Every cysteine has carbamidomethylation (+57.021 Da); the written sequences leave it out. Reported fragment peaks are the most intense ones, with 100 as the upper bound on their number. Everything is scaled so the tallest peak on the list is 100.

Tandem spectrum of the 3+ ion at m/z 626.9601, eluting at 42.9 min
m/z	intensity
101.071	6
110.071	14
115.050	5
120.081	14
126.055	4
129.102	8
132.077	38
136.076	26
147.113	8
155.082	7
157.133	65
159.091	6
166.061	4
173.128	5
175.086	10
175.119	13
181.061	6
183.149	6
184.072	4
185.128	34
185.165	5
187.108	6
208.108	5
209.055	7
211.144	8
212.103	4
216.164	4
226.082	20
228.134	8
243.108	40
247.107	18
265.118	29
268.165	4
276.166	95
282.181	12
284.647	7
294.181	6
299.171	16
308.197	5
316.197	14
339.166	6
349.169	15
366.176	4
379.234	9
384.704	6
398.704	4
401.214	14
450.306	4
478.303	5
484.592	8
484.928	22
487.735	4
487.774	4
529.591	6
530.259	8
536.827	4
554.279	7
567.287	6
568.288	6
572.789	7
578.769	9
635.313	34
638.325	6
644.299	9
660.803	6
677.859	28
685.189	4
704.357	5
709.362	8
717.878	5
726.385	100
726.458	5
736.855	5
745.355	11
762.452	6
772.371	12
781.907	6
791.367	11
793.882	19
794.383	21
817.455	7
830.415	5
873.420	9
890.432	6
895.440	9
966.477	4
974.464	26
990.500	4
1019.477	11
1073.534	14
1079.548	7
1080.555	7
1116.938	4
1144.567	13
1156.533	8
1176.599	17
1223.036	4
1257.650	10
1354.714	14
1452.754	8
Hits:
1. EYPGLYHEVFNEPER, 98%
Formula: C86H119N21O27
Mass error: +0.0 ppm
Share of listed intensity explained: 18%
Annotation:
175.12  y1
401.21  y3
530.26  y4
644.30  y5
791.37  y6
890.43  y7
1019.48  y8
1156.53  y9
578.77  y9++
745.36  y12++
793.88  y13++
529.59  y13+++
265.12  a2
110.07  immonium H
120.08  immonium F
136.08  immonium Y
794.38  y13++ M+1
Likely co-fragmented peptide: AINQPPLAVTTHPFDTR, charge 3, m/z 626.67; its peaks: b2 185.13, y2 276.17, b3 299.17, y5 635.31, y6 772.37, y7 873.42, y8 974.46, y9 1073.53, y10 1144.57, y11 1257.65, y12 1354.71

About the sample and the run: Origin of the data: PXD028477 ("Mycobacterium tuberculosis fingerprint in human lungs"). Species in the dataset: Homo sapiens and Mycobacterium tuberculosis H37Rv. The sample: material: exhaled breath condensate; extract: total protein, trypsin digest. Peptides were produced with trypsin as the protease. Instrument | Q Exactive HF-X.